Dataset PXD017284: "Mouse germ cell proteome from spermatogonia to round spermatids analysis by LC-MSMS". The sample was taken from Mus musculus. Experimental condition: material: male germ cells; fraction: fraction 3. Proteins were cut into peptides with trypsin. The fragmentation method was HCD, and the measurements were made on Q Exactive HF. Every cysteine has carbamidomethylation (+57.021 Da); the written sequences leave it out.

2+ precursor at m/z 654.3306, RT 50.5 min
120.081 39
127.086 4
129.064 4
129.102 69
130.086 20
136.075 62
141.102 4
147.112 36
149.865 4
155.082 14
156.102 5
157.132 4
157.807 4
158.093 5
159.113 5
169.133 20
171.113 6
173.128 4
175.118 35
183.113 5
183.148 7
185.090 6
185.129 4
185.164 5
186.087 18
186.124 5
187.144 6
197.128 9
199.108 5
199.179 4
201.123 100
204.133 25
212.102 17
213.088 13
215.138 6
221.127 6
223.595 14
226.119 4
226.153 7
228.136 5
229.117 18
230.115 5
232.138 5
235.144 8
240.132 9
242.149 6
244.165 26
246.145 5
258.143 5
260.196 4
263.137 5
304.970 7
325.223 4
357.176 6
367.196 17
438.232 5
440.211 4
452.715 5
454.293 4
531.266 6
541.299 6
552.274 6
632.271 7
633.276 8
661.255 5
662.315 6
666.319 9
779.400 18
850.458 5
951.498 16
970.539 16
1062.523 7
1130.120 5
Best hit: DIQTALNNAYGK (0.99)
Monoisotopic mass: 1306.6517 Da
Observed mass: 1306.647 Da
Order not fixed by the main ion series: D1-I2, T4-A5
Identified fragments:
mz,ion
129.102,y1-H2O
130.086,y1-NH3
136.075,imm Y
147.112,y1
157.132,internal AL-CO
158.093,internal NA-CO
185.129,internal AL
186.087,internal NA
186.124,y2-H2O
201.123,a2
204.133,y2
229.117,b2
242.149,internal IQ
357.176,b3
367.196,y3
438.232,y4
440.211,b4-H2O
531.266,y10-H2O 2+
552.274,y5
666.319,y6
779.400,y7
1062.523,y10-NH3